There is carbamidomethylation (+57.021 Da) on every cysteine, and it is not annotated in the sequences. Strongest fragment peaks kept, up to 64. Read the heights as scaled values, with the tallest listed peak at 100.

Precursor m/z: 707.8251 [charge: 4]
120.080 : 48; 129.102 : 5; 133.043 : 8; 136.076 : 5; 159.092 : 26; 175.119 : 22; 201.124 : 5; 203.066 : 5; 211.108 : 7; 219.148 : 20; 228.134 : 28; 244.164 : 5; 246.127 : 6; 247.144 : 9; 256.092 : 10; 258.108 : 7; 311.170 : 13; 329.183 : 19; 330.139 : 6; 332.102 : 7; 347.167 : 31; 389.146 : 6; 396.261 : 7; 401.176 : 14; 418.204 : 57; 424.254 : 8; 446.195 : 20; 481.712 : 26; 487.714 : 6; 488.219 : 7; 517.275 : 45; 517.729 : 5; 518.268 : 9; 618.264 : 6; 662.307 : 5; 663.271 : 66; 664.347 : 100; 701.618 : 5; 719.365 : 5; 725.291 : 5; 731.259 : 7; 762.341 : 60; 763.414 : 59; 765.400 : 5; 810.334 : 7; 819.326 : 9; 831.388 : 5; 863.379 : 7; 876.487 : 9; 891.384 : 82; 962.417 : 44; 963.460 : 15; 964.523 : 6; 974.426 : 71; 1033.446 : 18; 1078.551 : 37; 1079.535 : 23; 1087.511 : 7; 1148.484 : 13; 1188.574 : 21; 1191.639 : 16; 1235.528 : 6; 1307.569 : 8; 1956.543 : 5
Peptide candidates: {"REDFDVEAADSAGNCLDSLVFVAGDR": 0.99}
Modified residues: only the fixed ones
Molecular formula: C118H182N34O45S
Monoisotopic mass: 2827.2719 Da
Precursor error: -0.2 ppm
Bond coverage: 17 of 25
Protein match: Complement C1s subcomponent (C1S, P09871)
Location: 220-245
Organism: Homo sapiens
Stretches of unproven order: R1-D3, F4-D5, A12-C15, D17-S18, G24-D25
Marked peaks: 175.119 y1+ | 347.167 y3+ | 418.204 y4+ | 517.275 y5+ | 664.347 y6+ | 763.414 y7+ | 876.487 y8+ | 1078.551 y10+ | 1191.639 y11+ | 401.176 b3+ | 663.271 b5+ | 762.341 b6+ | 891.384 b7+ | 446.195 b7++ | 962.417 b8+ | 481.712 b8++ | 1033.446 b9+ | 1148.484 b10+ | 1235.528 b11+ | 618.264 b11++ | 819.326 b15++ | 330.139 y3-NH3+ | 810.334 b15-H2O++ | 201.124 int(SL) | 203.066 int(DS) | 219.148 int(VF-CO) | 228.134 int(VAG) | 247.144 int(VF) | 258.108 int(AAD) | 332.102 int(GNC) | 389.146 int(CLD) | 120.080 imm F | 133.043 imm C(cam)

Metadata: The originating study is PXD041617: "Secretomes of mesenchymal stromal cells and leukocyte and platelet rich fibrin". The sample was prepared from Homo sapiens. Conditioned media (48 h supplement-free culture or L-PRF), 3 kDa ultrafiltration, BCA assay, 10 µg protein trypsin digested; 0.5 µg peptides on Ultimate 3000 nano-LC with Orbitrap Exploris 480, label-free quantitation. The sample: material: L-PRF conditioned medium; extract: conditioned medium, 3 kDa ultrafiltration. The protein sample was treated with trypsin for digestion. Fragmentation = HCD.